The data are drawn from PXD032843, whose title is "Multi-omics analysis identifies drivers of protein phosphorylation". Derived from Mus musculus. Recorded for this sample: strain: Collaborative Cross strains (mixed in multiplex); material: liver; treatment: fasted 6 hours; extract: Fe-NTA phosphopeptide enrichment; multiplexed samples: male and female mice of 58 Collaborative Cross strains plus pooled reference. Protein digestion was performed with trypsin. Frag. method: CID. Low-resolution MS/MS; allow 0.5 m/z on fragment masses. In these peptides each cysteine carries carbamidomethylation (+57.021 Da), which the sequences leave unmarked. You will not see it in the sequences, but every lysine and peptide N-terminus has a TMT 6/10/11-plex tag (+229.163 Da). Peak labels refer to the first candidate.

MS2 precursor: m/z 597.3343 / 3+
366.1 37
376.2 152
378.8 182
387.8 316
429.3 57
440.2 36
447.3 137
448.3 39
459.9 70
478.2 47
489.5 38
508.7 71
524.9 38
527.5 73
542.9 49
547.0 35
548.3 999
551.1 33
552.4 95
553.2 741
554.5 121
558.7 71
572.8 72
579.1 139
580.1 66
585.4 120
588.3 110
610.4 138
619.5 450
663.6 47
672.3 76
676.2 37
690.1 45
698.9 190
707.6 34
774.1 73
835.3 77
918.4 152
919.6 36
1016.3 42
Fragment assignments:
| m/z | ion |
|---|---|
| 376.2 | y1 |
| 447.3 | y2 |
| 548.3 | y3 |
| 387.8 | y5^2 |
| 478.2 | y6^2 |
| 619.5 | y9^2 |
| 440.2 | b2 |
| 553.2 | b3 |
| 835.3 | b6 |
| 1016.3 | b7 |
| 672.3 | b10^2 |
| 610.4 | y9-18^2 |
| 918.4 | b7-98 |
| 459.9 | b7-98^2 |
| 572.8 | b9-98^2 |
| 698.9 | b11-18^2 |
| 448.3 | y2 13C |
| 919.6 | b7-98 13C |
Top candidate: PLLPGQT[Phospho]PETAK
ID confidence: very strong, 99%
Competing matches: none
Mods: phosphorylation on T7 | Calculated mass: 1788.9792 Da | Explained intensity: 71% | Backbone bonds with an ion: 7 of 11 | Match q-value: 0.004